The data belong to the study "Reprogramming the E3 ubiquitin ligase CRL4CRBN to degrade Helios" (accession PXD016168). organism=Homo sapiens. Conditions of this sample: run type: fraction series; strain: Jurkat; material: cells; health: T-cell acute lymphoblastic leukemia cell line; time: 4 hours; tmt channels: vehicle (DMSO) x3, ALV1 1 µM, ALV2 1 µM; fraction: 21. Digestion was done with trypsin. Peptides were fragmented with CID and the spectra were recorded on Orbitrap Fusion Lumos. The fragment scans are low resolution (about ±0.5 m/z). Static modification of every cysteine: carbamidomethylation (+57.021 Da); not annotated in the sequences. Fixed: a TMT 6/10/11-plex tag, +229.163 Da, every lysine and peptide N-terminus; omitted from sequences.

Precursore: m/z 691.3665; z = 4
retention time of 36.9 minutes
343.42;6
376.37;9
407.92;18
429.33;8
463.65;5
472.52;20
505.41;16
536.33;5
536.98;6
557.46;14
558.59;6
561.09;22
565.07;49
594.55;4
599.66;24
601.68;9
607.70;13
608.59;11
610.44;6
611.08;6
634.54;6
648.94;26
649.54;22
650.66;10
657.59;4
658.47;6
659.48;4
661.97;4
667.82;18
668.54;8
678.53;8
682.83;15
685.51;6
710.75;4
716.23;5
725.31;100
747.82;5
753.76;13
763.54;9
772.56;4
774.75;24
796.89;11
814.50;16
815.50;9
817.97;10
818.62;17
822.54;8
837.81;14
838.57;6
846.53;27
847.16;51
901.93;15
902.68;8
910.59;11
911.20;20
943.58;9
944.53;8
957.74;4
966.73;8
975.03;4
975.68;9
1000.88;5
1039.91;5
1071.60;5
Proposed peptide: AQQQEEQGSVNDVKEEEK
ID confidence: very strong, 99%
Mods: only the fixed ones | Calculated monoisotopic mass: 2761.4339 Da | Precursor mass error: +1.1 ppm | Matched intensity: 48% | Bond coverage: 15 of 17 | Protein match: Ribosomal biogenesis protein LAS1L (LAS1L, Q9Y4W2) | Position in protein: 552-569 | Species: Homo sapiens | Measured neutral mass: 2761.437 Da | Order not shown by the fragments: A1-Q2, N11-D12
Ions assigned: 725.31 (y8++) | 565.07 (y11+++ or b8++) | 846.53 (y11++) | 648.94 (b10-H2O++) | 774.75 (y9++) | 561.09 (y5++) | 505.41 (y2) | 814.50 (b5) | 557.46 (b3) | 910.59 (y12++) | 817.97 (y10++) | 943.58 (b6) | 376.37 (y1) | 815.50 (b5 iso1) | 763.54 (y4) | 429.33 (b2) | 634.54 (y3) | 685.51 (b4) | 558.59 (b3 iso1) | 610.44 (y6++) | 1071.60 (b7) | 1000.88 (b14++) | 975.03 (y13++) | 772.56 (b12++)